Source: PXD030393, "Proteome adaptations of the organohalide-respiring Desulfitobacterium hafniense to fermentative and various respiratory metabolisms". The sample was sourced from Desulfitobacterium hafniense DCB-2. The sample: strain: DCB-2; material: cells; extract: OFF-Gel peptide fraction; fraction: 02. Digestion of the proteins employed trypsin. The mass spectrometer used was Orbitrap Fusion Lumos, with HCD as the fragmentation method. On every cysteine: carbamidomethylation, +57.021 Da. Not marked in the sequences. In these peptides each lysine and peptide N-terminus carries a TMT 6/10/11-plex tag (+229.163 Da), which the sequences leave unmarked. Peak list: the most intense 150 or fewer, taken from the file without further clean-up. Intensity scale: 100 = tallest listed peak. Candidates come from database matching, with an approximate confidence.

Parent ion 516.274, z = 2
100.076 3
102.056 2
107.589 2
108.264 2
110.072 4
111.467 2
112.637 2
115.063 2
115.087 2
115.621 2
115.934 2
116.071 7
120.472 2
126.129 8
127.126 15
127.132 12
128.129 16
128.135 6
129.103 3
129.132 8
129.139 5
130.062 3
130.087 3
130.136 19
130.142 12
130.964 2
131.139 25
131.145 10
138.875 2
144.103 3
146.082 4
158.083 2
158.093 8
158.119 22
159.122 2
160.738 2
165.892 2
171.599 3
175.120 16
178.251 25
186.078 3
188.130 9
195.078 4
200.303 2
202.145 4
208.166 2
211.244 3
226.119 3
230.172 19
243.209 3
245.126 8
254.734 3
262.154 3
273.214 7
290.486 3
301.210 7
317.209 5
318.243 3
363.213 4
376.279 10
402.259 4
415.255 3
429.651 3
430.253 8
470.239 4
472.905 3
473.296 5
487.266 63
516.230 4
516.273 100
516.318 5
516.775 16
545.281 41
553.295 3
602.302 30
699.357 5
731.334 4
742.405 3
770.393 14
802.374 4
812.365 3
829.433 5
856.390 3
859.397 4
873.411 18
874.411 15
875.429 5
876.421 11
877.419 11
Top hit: AEDGPASR (secure)
Mods: only the fixed ones
Calculated mass: 1030.5246 Da
Cleavages seen: 7 of 7
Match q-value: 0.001
From protein: Carbon monoxide dehydrogenase (Dhaf_2798, B8FXA3)
Observed mass: 1030.533 Da
Stretches of unproven order: none
Fragment matches:
imm(E) 102.056
tag reporter 126.129
tag reporter 127.126
tag reporter 127.132
tag reporter 128.129
tag reporter 128.135
tag reporter 129.132
tag reporter 129.139
tag reporter 130.136
tag reporter 130.142
tag reporter 131.139
tag reporter 131.145
y1-NH3 158.093
y1 175.120
int(GPA) 226.119
whole tag 230.172
y2-NH3 245.126
y2 262.154
a1 273.214
b1 301.210
a2 402.259
b2 430.253
y5-NH3 470.239
y5 487.266
precursor²⁺ 516.273
precursor²⁺ 13C 516.775
b3 545.281
b4 602.302
b5 699.357
y7 731.334
b6 770.393